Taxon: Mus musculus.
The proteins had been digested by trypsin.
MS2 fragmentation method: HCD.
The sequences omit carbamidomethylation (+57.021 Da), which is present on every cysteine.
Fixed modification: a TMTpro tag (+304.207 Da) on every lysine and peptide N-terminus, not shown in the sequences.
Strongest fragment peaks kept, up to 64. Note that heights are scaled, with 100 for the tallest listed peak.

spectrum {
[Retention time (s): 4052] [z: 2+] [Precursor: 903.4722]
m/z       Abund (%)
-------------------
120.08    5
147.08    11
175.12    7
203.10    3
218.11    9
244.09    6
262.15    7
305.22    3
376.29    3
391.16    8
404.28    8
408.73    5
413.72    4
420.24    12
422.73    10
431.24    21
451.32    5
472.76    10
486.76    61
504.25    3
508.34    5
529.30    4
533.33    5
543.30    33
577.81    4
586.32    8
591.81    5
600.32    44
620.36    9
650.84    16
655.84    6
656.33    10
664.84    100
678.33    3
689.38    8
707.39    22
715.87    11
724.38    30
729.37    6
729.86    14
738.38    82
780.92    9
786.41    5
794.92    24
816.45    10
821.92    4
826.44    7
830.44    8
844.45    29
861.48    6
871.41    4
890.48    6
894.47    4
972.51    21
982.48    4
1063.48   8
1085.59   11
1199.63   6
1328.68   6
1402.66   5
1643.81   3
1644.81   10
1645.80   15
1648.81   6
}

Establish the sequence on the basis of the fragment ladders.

Precursor record: m/z 903.4722 | charge 2+ | neutral mass 1804.930 Da.

b series, N-terminal residue first, counted from a proton (1.007):
b1 420.24: +419.23 = D with the terminal +304.21
b2 533.33: +113.09 = L/I
b3 620.36: +87.03 = S
b4 707.39: +87.03 = S
b5 844.45: +137.06 = H
b6 972.51: +128.06 = Q
b7 1085.59: +113.08 = L/I
b8 1199.63: +114.04 = N
b9 1328.68: +129.05 = E
From the last b ion to the whole peptide (MH+, less water): 459.25 = a gap, left open

What the steps support is DLSSHQLNE[gap 459.25]; they leave the rest open. L is written for L/I.

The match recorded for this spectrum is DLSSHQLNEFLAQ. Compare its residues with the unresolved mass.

- FLAQ: calculated 459.248, observed 459.25
The peptide's calculated mass is 1804.928 Da.

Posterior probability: 0.99
Identified fragments: 120.08 -> imm. F; 147.08 -> y1+; 218.11 -> y2+; 244.09 -> int(NE); 305.22 -> whole tag; 391.16 -> int(NEF); 420.24 -> b1+; 486.76 -> b6++; 504.25 -> int(LNEF); 533.33 -> b2+; 543.30 -> b7++; 591.81 -> b8-NH3++; 600.32 -> b8++; 620.36 -> b3+; 655.84 -> b9-H2O++; 656.33 -> b9-NH3++; 664.84 -> b9++; 689.38 -> b4-H2O+; 707.39 -> b4+; 729.37 -> b10-H2O++; 729.86 -> b10-NH3++; 738.38 -> b10++; 786.41 -> b11-NH3++; 794.92 -> b11++; 816.45 -> a5+; 821.92 -> b12-NH3++; 826.44 -> b5-H2O+; 830.44 -> b12++; 844.45 -> b5+; 894.47 -> p-H2O++; 972.51 -> b6+; 1085.59 -> b7+; 1199.63 -> b8+; 1328.68 -> b9+